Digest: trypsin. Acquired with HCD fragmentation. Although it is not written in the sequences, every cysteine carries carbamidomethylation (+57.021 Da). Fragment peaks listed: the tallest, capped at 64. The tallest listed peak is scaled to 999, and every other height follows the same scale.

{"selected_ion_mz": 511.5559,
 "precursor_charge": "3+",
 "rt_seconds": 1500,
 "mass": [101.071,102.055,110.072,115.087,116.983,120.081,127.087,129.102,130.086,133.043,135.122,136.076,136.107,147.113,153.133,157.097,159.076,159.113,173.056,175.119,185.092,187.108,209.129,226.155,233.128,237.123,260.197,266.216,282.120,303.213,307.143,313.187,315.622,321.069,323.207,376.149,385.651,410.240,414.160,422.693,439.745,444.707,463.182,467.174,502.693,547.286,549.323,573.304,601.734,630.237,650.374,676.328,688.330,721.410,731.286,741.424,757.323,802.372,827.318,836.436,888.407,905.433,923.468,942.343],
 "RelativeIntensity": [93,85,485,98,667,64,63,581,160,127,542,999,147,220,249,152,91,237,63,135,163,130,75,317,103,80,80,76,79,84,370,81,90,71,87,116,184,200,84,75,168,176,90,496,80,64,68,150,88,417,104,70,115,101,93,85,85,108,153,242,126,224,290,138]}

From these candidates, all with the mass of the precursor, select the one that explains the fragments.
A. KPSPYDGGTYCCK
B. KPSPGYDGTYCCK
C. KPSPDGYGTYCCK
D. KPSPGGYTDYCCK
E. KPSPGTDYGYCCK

Select A (KPSPYDGGTYCCK). Matched b and y ion counts: 13 for A, 11 for B, 11 for C, 9 for D and 9 for E.

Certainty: firm
Peak identities: y1-H2O (129.102), y1-NH3 (130.086), Imm-C(cam) (133.043), Imm-Y (136.076), y1 (147.113), b3²⁺ (157.097), internal GT (159.076), internal DG (173.056), internal PS (185.092), b2-NH3 (209.129), b2 (226.155), y2 (307.143), b3 (313.187), y4²⁺ (315.622), internal CC (321.069), internal PYD (376.149), y6-H2O²⁺ (385.651), b4 (410.240), y7-H2O²⁺ (414.160), internal SPYD (463.182), y3 (467.174), b5 (573.304), y10-H2O²⁺ (601.734), y4 (630.237), b6 (688.330), y5 (731.286), b8 (802.372), y7-H2O (827.318), y8-H2O (942.343)